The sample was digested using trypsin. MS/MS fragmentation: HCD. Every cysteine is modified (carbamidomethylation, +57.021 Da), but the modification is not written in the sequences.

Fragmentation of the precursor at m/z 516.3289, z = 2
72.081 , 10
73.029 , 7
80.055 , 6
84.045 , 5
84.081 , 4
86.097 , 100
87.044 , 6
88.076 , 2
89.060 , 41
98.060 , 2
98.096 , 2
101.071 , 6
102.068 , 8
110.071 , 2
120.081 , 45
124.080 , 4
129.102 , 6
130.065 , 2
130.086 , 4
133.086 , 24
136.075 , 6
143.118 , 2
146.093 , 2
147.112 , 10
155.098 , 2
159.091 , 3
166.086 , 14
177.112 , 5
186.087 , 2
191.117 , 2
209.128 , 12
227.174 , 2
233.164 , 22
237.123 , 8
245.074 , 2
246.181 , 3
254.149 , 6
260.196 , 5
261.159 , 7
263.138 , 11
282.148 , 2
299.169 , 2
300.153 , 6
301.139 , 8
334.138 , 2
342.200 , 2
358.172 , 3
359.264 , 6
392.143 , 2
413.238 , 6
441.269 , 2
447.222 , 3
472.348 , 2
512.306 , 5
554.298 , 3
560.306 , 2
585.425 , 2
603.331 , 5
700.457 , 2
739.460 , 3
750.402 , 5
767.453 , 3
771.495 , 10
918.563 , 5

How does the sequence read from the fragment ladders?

In neutral form, the 2+ precursor at m/z 516.3289 has a mass of 1030.643 Da.

y series, C-terminal residue first, counted from water plus a proton (19.018):
y1 147.112: +128.094 = K
y2 260.196: +113.084 = L/I
y3 359.264: +99.068 = V
y4 472.348: +113.084 = L/I
y5 585.425: +113.077 = L/I
y6 700.457: +115.032 = D
y7 771.495: +71.038 = A
y8 918.563: +147.068 = F
Beyond the last y ion, up to the whole peptide (MH+): 113.09 = L/I

With a proton (1.007) as the starting point, the b ladder from the N-terminus reads:
b2 261.159: +260.152 = a gap consistent with F + L/I
b(n) 447.222: +186.063 = a gap consistent with W, or A + D, or E + G
b(n) 560.306: +113.084 = L/I

The peptide IFADLIVLK is the match, with a theoretical mass of 1030.643 Da. These steps cannot tell L from I.

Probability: 99%
Peak assignments: y1 = 147.112 | y2 = 260.196 | y3 = 359.264 | y4 = 472.348 | y5 = 585.425 | y6 = 700.457 | y7 = 771.495 | y8 = 918.563 | b2 = 261.159 | b4 = 447.222 | b5 = 560.306 | y1-H2O = 129.102 | y1-NH3 = 130.086 | a2 = 233.164 | LI internal = 227.174 | ADL internal = 300.153 | FAD internal = 334.138 | DLI internal = 342.200 | ADLI internal = 413.238 | DLIV internal = 441.269 | immonium V = 72.081 | immonium K-NH3 = 84.081 | immonium L/I = 86.097 | immonium F = 120.081